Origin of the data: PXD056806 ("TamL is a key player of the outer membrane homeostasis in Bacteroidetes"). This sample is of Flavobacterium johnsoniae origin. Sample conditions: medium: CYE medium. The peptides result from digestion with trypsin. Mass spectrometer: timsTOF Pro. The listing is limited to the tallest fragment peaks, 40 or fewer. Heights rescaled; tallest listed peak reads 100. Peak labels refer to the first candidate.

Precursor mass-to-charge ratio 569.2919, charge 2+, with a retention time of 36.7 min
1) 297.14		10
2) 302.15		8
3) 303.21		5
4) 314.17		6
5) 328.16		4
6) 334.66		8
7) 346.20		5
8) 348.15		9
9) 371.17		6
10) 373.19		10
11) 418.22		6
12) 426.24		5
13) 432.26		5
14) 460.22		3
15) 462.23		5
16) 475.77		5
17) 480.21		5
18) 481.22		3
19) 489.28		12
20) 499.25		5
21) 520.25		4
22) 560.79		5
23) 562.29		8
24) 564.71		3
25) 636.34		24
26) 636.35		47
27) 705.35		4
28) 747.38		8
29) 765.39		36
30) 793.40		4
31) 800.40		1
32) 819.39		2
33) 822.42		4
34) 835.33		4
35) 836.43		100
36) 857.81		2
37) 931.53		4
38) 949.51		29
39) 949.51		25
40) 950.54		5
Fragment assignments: {"y2 +KR": 303.21, "y3 +E": 432.26, "y4 +G": 489.28, "y5 +F": 636.35, "y6 +E": 765.39, "y7 +A": 836.43, "y8 +L": 949.51, "b3 +GML": 302.15, "b4 +A": 373.19, "y6-H2O": 747.38, "y7-NH3": 819.39, "int(LAE)": 314.17, "int(AEF)": 348.15}
Candidates, best first:
* GMLAEFGEKR: 99%
Modifications: none
Monoisotopic mass: 1136.5648 Da
Precursor error: +3.9 ppm
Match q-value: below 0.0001
Observed mass: 1136.569 Da
Stretches of unproven order: G1-M2, K9-R10